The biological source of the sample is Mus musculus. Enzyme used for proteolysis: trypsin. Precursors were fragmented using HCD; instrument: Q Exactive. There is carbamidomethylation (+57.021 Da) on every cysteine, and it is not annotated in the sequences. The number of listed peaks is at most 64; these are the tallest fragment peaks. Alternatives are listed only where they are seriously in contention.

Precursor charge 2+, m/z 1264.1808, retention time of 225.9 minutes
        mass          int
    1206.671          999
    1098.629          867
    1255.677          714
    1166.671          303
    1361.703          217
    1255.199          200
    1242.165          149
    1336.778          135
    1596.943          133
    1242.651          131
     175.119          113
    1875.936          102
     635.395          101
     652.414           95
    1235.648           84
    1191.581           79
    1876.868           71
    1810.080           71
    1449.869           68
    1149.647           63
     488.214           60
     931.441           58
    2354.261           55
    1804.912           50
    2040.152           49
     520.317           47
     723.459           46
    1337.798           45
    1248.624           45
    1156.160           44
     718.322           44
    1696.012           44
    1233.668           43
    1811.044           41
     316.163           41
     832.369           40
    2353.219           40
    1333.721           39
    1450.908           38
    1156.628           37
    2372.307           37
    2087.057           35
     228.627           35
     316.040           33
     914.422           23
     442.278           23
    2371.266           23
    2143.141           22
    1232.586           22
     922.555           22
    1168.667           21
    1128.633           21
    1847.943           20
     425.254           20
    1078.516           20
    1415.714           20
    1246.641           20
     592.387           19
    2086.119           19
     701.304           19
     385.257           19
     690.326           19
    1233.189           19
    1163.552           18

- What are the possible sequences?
  1. DTDRMVNVFLGIPFAQAPLGPLR: 0.99

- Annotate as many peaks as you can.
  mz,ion
175.119,y1
385.257,y3
425.254,y4-NH3
442.278,y4
488.214,b4
635.395,y6-NH3
652.414,y6
690.326,a6
701.304,b6-NH3
718.322,b6
723.459,y7
832.369,b7
914.422,b8-NH3
922.555,y9
931.441,b8
1078.516,b9
1098.629,y20^2
1149.647,y11-NH3
1156.160,y21^2
1166.671,y11
1191.581,b10
1206.671,y22^2
1248.624,b11
1255.199,prec-H2O^2
1255.677,prec-NH3^2
1336.778,y13
1361.703,b12
1449.869,y14
1596.943,y15
1696.012,y16
1804.912,b16
1810.080,y17
1875.936,b17
2040.152,y19
2086.119,b19
2143.141,b20
2353.219,b22

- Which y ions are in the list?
  y1, y3, y4, y6, y7, y9, y11, y13, y14, y15, y16, y17, y19, y20, y21 and y22.

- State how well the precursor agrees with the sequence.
  The m/z calculates to 1264.1781, so the error is +2.1 ppm.

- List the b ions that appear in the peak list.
  b4, b6, b7, b8, b9, b10, b11, b12, b16, b17, b19, b20 and b22.